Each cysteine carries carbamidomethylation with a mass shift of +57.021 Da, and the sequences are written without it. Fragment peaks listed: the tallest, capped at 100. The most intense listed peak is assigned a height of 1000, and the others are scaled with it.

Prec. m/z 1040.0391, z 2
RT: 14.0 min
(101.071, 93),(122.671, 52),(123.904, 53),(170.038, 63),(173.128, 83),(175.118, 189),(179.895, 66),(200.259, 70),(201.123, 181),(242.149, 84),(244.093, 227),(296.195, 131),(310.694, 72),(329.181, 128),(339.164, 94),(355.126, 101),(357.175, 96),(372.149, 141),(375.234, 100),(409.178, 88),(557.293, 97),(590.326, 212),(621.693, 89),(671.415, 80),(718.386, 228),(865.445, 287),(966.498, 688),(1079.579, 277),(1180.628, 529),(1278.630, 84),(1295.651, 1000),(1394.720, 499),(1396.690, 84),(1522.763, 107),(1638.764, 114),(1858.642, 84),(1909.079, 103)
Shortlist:
1) LSLQDQVDTLTFQSQSLR - 99%
Formula: C89H147N25O32; Calculated mass: 2078.0644 Da; Explained intensity: 82%; Cleavages seen: 12 of 17; Precursor neutral mass: 2078.064 Da; Stretches of unproven order: L1-S2, L3-D5, S14-Q15, S16-L17
Annotation:
1295.651: y11
966.498: y8
1180.628: y10
1394.720: y12
865.445: y7
1079.579: y9
718.386: y6
244.093: internal QD
590.326: y5
175.118: y1
201.123: b2
372.149: internal QDQ
296.195: b3-18
329.181: internal SLQ
1522.763: y13
375.234: y3
557.293: b5
357.175: internal LQD
101.071: imm(Q)
242.149: internal LQ
1278.630: y11-17
173.128: a2

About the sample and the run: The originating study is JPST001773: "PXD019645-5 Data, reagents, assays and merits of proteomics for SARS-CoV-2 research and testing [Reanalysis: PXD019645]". Deep-scale proteomes of cell line models used in SARS-CoV-2 research (Calu-3, Caco-2, ACE2-transfected A549, Vero E6) and proteome changes upon viral infection of Vero E6 cells, reanalysed here. The proteins had been digested by trypsin. The data come from Orbitrap Fusion Lumos.